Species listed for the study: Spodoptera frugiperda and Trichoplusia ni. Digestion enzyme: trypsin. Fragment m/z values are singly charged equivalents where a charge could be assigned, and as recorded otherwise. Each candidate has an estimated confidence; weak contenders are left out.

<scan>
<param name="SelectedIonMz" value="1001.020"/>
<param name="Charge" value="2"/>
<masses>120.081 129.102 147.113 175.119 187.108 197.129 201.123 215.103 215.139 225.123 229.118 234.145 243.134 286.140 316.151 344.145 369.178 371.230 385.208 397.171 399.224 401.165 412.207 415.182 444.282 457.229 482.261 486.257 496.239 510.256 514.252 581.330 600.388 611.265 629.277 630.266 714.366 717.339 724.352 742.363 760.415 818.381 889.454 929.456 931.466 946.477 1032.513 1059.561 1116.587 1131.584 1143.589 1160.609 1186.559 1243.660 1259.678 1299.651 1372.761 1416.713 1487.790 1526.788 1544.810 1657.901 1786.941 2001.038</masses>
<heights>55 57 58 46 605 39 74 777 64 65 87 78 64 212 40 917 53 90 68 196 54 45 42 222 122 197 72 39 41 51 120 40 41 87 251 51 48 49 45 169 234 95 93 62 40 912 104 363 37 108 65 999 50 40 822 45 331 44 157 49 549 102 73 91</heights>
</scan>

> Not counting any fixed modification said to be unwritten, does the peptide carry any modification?
The answer is yes: carbamidomethylation on C13.

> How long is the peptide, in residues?
Number of residues: 18.

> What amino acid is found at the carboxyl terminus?
That is lysine (K).

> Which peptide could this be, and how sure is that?
DVELGDIVTIGEC[+57.0215]RPLSK
Match confidence: confident

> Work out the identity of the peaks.
1160.609 -> y10; 344.145 -> b3; 946.477 -> y8; 1259.678 -> y11; 215.103 -> b2; 187.108 -> a2; 1544.810 -> y14; 1059.561 -> y9; 1372.761 -> y12; 629.277 -> b6; 760.415 -> y6; 415.182 -> int. ELGD; 286.140 -> int. LGD; 457.229 -> b4; 742.363 -> b7; 1487.790 -> y13; 444.282 -> y4; 514.252 -> b5; 1657.901 -> y15; 889.454 -> y7; 2001.038 -> p; 371.230 -> int. VTIG; 229.118 -> int. VE; 611.265 -> b6-H2O; 234.145 -> y2; 201.123 -> int. VT; 1786.941 -> y16; 385.208 -> int. GDIV; 225.123 -> int. EL-H2O; 1143.589 -> y10-NH3; 215.139 -> int. TI; 243.134 -> int. EL; 929.456 -> y8-NH3; 147.113 -> y1; 129.102 -> y1-H2O; 399.224 -> int. VELG; 1526.788 -> y14-H2O; 714.366 -> a7; 724.352 -> b7-H2O; 496.239 -> b5-H2O; 600.388 -> y5; 316.151 -> a3; 197.129 -> int. TI-H2O; 486.257 -> a5

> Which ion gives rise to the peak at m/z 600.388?
Assignment for m/z 600.388: y5, i.e. the last 5 residues (RPLSK), charge 1+.

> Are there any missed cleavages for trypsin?
None were missed.

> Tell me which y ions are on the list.
y1, y2, y4, y5, y6, y7, y8, y9, y10, y11, y12, y13, y14, y15 and y16.

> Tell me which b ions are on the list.
b2, b3, b4, b5, b6 and b7.